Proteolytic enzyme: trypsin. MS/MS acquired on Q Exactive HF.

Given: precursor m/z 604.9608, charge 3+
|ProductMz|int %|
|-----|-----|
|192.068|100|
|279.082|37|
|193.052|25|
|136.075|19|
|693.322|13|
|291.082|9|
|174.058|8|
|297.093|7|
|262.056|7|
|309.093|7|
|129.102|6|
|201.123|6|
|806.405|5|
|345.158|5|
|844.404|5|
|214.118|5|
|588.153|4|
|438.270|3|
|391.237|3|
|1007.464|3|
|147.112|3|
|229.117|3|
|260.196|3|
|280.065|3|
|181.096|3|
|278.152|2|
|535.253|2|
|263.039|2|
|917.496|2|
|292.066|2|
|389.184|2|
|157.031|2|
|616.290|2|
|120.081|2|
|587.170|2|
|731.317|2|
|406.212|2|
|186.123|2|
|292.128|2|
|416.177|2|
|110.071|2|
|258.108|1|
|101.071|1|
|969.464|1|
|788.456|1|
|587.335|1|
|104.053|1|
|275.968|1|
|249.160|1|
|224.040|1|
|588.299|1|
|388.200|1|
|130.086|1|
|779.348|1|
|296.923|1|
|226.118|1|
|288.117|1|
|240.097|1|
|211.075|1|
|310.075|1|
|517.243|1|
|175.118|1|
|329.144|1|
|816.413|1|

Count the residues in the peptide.
Length: 16 residues.

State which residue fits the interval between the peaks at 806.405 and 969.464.
gap=163.059; residue=tyrosine (Y); residue mass=163.063

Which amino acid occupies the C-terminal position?
Lysine (K).

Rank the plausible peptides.
1. VEGSKDDLYLSAEQMK	firm

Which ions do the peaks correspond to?
101.07 is Q immonium, 104.05 is M immonium, 129.10 is y1-H2O, 130.09 is y1-NH3, 136.08 is Y immonium, 147.11 is y1, 201.12 is a2, 229.12 is b2, 278.15 is y2, 288.12 is int. SAE, 329.14 is int. AEQ, 388.20 is y3-H2O, 389.18 is y3-NH3, 406.21 is y3, 416.18 is int. SAEQ, 517.24 is y4-H2O, 535.25 is y4, 588.30 is a6, 616.29 is b6, 693.32 is y6, 731.32 is b7, 806.41 is y7, 816.41 is a8, 844.40 is b8, 969.46 is y8, 1007.46 is b9

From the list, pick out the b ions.
b2, b6, b7, b8 and b9.